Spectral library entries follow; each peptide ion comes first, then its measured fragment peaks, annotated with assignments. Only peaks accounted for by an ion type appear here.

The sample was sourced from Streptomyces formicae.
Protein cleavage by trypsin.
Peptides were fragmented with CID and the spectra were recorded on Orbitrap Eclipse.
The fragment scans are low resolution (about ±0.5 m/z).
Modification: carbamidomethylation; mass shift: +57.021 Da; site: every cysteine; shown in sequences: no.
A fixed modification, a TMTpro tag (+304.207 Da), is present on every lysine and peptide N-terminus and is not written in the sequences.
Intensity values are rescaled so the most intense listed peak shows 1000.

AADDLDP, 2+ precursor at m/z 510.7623
(905.46 1000) b(6)
(790.47 218) b(5)
(501.79 102) precursor-H2O²⁺
(231.04 98) y(2)
(906.41 69) b(6) iso1
(677.40 26) b(4)
(344.16 11) y(3)
Match probability: 0.98

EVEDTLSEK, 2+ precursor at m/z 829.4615
(881.52 1000) y(5)
(777.44 996) b(4)
(820.50 684) precursor-H2O²⁺
(1224.60 652) y(8)
(667.34 573) y(3)
(451.30 534) y(1)
(434.23 528) b(1)
(991.54 514) b(6)
(1125.53 449) y(7)
(1207.49 428) b(8)
(996.55 370) y(6)
(662.29 343) b(3)
(1189.60 319) b(8)-H2O
(878.40 260) b(5)
(780.43 242) y(4)
(533.23 200) b(2)
(1078.53 187) b(7)
(1208.48 164) b(8) iso1
(1225.43 163) y(8) iso1
(580.26 149) y(2)
(882.42 108) y(5) iso1
(973.43 101) b(6)-H2O
(978.50 100) y(6)-H2O
(505.21 98) a(2)
Match probability: 0.99